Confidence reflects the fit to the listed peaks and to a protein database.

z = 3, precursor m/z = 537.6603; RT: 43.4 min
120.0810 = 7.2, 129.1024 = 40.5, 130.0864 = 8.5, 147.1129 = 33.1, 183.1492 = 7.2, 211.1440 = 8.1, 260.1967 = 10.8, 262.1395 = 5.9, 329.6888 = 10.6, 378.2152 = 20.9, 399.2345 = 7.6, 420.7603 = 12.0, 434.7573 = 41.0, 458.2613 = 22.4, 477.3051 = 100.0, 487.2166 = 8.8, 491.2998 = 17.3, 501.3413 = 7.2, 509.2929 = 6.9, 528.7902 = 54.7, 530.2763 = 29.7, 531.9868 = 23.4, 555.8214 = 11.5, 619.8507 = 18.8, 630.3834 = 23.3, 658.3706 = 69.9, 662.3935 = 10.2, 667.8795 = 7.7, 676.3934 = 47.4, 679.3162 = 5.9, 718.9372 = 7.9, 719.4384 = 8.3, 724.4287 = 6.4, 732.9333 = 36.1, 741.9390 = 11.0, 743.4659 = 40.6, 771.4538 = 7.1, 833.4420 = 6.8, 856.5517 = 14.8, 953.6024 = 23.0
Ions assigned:
ion	m/z
y1-H2O	129.1024
y1-NH3	130.0864
y1	147.1129
internal-PL-CO	183.1492
internal-PL	211.1440
y2	260.1967
b5++	329.6888
b6++	378.2152
b3	399.2345
b7++	434.7573
y8++	477.3051
b8++	491.2998
y4	501.3413
b4	530.2763
parent-NH3+++	531.9868
b9++	555.8214
b10++	619.8507
y5	630.3834
b5	658.3706
y11-H2O++	662.3935
b11-NH3++	667.8795
b11++	676.3934
b12++	732.9333
y6	743.4659
y7	856.5517
y8	953.6024
Possible sequences:
- LREMKPLLEQLLK (99%)
Chemical formula: C73H131N19O19S
Matched intensity: 80%
Bonds covered: 10 of 12
Observed mass: 1609.959 Da
Order not shown by the fragments: L1-E3

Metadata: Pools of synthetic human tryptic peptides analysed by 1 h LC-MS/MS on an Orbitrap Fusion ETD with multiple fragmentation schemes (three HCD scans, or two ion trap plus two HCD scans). Experimental condition: run type: standard. Fragmentation | HCD. No biological sample was used; the peptides were synthesised.